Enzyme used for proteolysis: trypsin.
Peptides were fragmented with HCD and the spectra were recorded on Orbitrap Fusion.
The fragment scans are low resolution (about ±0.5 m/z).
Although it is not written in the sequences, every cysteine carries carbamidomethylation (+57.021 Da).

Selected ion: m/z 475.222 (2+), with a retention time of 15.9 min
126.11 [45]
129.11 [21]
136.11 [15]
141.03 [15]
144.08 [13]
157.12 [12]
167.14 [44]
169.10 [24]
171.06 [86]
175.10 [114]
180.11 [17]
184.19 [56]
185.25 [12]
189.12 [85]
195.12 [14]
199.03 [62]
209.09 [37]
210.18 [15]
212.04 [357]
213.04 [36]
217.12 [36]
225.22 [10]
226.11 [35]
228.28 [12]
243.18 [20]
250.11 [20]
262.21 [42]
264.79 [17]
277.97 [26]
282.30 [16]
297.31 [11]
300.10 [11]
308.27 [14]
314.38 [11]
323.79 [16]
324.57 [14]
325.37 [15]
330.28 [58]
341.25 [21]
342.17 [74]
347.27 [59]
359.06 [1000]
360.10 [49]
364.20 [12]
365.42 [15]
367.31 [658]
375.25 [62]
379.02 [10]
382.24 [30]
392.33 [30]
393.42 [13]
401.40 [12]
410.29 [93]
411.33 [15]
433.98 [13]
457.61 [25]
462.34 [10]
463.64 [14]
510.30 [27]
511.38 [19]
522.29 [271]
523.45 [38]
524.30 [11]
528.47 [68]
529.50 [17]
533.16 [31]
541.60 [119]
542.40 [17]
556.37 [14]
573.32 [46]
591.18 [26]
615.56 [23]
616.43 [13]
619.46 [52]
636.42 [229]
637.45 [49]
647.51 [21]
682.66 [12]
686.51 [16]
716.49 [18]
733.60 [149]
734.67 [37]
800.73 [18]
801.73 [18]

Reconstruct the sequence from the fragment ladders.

With m/z 475.222 and charge 2+, the precursor has a neutral mass of 948.429 Da.

We read the y series from the C-terminus, starting from water plus a proton (19.018):
y1 175.10: +156.08 = R
y2 262.21: +87.11 = S
y3 359.06: +96.85 = P
y4 522.29: +163.23 = Y
y5 636.42: +114.13 = N
y6 733.60: +97.18 = P
Remainder from the last y ion to MH+: 215.84 = tentatively D + T, or E + S, order unknown

With a proton (1.007) as the starting point, the b ladder from the N-terminus reads:
b2 217.12: +216.11 = tentatively D + T, or E + S, order unknown
b(n) 591.18: +374.06 = a gap that this step does not resolve
Difference between MH+ less water and the last b ion: 340.25 = a gap that this step does not resolve

Putting the steps together: [216.11 Da]PNYPSR. This is not a full sequence.

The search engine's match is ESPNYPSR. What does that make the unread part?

216.11 = ES (calculated 216.075)
Its calculated mass is 948.430 Da, and the precursor gives 948.429.

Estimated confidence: 0.99
What each peak is:
y1 175.10
a2 189.12
b2-H2O 199.03
b2 217.12
y2 262.21
y3-H2O 341.25
y3-NH3 342.17
y3 359.06
y3 iso1 360.10
y6^2 367.31
b4-H2O 410.29
b4-H2O iso1 411.33
y4 522.29
y4 iso1 523.45
b5-H2O 573.32
b5 591.18
y5 636.42
y5 iso1 637.45
y6 733.60
y6 iso1 734.67